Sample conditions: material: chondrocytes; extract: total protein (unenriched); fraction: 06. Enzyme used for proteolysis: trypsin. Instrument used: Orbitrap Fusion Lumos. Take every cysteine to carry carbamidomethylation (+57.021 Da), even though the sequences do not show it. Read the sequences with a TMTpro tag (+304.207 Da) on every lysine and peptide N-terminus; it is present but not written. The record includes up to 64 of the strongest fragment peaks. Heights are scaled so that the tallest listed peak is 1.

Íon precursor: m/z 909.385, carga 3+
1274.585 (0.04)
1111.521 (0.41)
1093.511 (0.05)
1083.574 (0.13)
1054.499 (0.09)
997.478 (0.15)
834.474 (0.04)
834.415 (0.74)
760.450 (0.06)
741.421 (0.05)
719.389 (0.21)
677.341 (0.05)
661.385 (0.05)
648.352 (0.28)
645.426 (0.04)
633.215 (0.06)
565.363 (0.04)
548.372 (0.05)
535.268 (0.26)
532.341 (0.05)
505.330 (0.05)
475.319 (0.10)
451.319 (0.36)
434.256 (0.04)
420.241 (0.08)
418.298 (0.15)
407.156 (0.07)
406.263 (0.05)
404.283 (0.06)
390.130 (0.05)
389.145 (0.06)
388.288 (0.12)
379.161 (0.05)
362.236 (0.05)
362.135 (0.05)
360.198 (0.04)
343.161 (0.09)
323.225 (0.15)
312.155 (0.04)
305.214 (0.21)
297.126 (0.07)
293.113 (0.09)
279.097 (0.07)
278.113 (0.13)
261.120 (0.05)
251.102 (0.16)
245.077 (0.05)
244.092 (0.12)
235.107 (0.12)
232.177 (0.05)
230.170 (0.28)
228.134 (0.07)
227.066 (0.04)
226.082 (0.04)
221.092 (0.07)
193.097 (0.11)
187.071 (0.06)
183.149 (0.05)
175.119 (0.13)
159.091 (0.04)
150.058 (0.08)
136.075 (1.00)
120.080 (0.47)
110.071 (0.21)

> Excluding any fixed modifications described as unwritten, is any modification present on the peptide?
No modifications to list.

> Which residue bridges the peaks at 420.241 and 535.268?
A difference of 115.027 is observed; it matches aspartate (D), residue mass 115.027.

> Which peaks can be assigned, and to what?
150.058 is y1, 297.126 is y2, 420.241 is b1, 535.268 is b2, 648.352 is b3, 719.389 is b4, 834.415 is b5, 997.478 is b6, 1054.499 is b7, 1111.521 is b8, 1274.585 is b9, 1093.511 is b8-H2O, 187.071 is internal AD, 193.097 is internal YG-CO, 221.092 is internal YG, 227.066 is internal ED-H2O, 228.134 is internal VQ, 244.092 is internal QD, 245.077 is internal ED, 251.102 is internal DY-CO, 278.113 is internal YGG, 279.097 is internal DY, 293.113 is internal YE, 343.161 is internal VQD, 407.156 is internal QDY, 120.080 is imm. F, 136.075 is imm. Y, 305.214 is intact tag

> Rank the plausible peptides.
DDLADYGGYEGGYVQDYEDFM 0.99

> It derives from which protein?
Eukaryotic translation initiation factor 3 subunit J-A (Eif3j1, Q3UGC7), residues 241 to 261; it is shared, with other genes numbering 2.